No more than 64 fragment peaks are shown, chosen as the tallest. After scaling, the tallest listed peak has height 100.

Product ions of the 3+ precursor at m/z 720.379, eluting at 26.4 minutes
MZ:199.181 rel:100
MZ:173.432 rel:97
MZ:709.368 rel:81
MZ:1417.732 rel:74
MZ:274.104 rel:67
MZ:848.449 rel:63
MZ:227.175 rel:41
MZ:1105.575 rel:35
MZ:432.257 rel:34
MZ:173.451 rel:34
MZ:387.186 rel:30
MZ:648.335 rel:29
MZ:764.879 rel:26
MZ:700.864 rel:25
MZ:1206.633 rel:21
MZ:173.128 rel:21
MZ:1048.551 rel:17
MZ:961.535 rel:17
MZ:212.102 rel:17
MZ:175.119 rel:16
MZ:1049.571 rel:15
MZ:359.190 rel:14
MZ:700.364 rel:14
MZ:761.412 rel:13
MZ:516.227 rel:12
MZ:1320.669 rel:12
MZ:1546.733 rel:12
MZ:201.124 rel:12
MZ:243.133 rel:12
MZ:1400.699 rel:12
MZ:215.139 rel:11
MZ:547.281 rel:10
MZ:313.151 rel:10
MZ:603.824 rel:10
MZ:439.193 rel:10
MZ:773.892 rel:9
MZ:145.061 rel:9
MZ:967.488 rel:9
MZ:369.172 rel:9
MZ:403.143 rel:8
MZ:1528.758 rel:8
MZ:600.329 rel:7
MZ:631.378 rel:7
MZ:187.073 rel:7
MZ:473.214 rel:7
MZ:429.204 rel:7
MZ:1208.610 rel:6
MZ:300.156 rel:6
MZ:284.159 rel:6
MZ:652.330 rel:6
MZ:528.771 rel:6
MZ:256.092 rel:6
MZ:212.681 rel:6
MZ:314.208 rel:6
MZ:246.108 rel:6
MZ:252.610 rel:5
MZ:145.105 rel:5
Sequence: ILSGEIEPNTGSISITDKER
Reliability: confident
Molecular formula: C91H155N25O35; Theoretical neutral mass: 2158.1117 Da; Share of listed intensity explained: 77%; Bond coverage: 15 of 19; Protein: ABC-type transport system, ATP-binding protein (CD630_20680, Q188D7); Observed mass: 2158.115 Da
Ions assigned: 145.061 SG internal, 173.128 LS-28 internal, 175.119 y1, 187.073 GE internal, 199.181 a2, 201.124 LS internal, 212.102 PN internal, 215.139 IT internal, 227.175 b2, 243.133 EI internal, 246.108 TGS internal, 256.092 SGE-18 internal, 274.104 SGE internal, 300.156 GEI internal, 313.151 PNT internal, 314.208 b3, 359.190 TGSI internal, 387.186 LSGE internal, 432.257 y3, 547.281 y4, 603.824 y11^2, 648.335 y5, 652.330 y12-17^2, 700.364 y13-18^2, 700.864 y13-17^2, 709.368 y13^2, 761.412 y6, 764.879 y14-18^2, 773.892 y14^2, 848.449 y7, 961.535 y8, 1048.551 y9, 1105.575 y10, 1206.633 y11, 1320.669 y12, 1400.699 y13-17, 1417.732 y13, 1528.758 y14-18

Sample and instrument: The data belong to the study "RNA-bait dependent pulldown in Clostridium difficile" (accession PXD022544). Source organism: Clostridioides difficile 630. Sample details: strain: 630; material: cell lysate; extract: RNA-bait pull-down eluate (streptavidin beads). The proteins were cleaved with trypsin. Measured on Orbitrap Fusion (HCD).